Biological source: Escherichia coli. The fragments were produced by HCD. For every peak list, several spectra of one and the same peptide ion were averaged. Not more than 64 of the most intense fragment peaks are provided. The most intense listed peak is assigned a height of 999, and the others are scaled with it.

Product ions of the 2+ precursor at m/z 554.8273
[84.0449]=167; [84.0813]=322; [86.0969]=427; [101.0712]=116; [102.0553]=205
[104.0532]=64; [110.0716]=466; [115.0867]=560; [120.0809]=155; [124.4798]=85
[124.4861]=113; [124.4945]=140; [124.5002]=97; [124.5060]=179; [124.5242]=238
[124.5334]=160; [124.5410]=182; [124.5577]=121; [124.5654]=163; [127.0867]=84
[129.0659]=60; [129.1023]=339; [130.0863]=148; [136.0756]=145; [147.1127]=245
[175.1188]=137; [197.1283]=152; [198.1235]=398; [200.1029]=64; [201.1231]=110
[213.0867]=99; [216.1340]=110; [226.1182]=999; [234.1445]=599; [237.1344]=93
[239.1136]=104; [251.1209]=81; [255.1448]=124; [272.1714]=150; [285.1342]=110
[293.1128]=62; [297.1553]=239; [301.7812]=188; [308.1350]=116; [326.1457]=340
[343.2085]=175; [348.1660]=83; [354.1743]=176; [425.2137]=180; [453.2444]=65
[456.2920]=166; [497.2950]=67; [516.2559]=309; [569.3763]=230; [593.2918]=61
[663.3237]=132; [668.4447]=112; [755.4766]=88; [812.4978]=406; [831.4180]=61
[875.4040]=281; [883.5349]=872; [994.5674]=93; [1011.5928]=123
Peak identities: {"b2": 226.1182, "y9": 883.5349, "imm(L/I)": 86.0969, "y8": 812.4978, "a2": 198.1235, "b3": 297.1553, "y5": 569.3763, "b4": 354.1743, "y3": 343.2085, "imm(Q-NH3)": 84.0449, "y4": 456.2920, "y2": 272.1714, "y1": 175.1188, "y2-NH3": 255.1448, "y10": 1011.5928, "imm(Q)": 101.0712, "y6": 668.4447, "y10-NH3": 994.5674, "y7": 755.4766, "y10-H2O 2+": 497.2950}
Best candidate: PQAGSVLLAPR
Confidence: 99%
Other candidates: none found
Chemical formula: C49H85N15O14
Monoisotopic mass: 1107.6400 Da
Protein match: Uncharacterized ABC transporter permease YbbP (ybbP, P77504)
Position in protein: 121-131
Taxon: Escherichia coli
Order taken from the database: none